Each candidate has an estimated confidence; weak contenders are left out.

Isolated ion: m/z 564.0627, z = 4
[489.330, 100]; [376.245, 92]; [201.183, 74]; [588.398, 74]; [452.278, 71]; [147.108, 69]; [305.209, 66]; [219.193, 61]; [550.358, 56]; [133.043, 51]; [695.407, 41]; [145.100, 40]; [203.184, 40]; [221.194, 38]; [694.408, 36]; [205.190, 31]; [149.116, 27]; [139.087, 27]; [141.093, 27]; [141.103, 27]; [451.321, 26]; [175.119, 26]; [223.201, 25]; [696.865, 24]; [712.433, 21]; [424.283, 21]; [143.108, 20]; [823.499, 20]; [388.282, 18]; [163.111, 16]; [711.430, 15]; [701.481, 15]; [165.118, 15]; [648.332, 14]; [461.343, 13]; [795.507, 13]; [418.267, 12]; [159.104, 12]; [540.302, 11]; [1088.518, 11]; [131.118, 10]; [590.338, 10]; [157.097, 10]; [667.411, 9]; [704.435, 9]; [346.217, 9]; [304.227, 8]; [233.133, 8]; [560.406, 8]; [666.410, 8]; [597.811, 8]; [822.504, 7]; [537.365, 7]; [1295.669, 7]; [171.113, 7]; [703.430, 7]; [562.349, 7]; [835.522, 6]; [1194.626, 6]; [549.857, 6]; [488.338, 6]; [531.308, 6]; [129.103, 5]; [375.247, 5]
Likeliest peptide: [iTRAQ8plex]-AIVIC[Carbamidomethyl]PTDEDLK[iTRAQ8plex]DR (confident)
Molecular formula: C83[13C]14H165N25[15N]2O31S | Precursor error: -3.5 ppm | Bond coverage: 10 of 13 | Measured neutral mass: 2252.222 Da
Labelled peaks:
m/z 133.043: imm C(cam)
m/z 175.119: y1+
m/z 305.209: whole tag
m/z 376.245: b1+
m/z 418.267: y4++
m/z 461.343: a2+
m/z 489.330: b2+
m/z 540.302: y6++
m/z 560.406: a3+
m/z 588.398: b3+
m/z 597.811: y7++
m/z 648.332: y8++
m/z 696.865: y9++
m/z 701.481: b4+
m/z 704.435: y3-H2O+
m/z 835.522: y4+
m/z 1194.626: y7+
m/z 1295.669: y8+

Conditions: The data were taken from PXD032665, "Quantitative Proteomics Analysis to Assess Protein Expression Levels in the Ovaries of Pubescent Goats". Source organism: Capra hircus. Sample conditions: strain: Anhui white goat; material: ovary; itraq mix: prepubertal and pubertal ovaries. The proteins underwent trypsin digestion. The spectra were recorded on Q Exactive HF.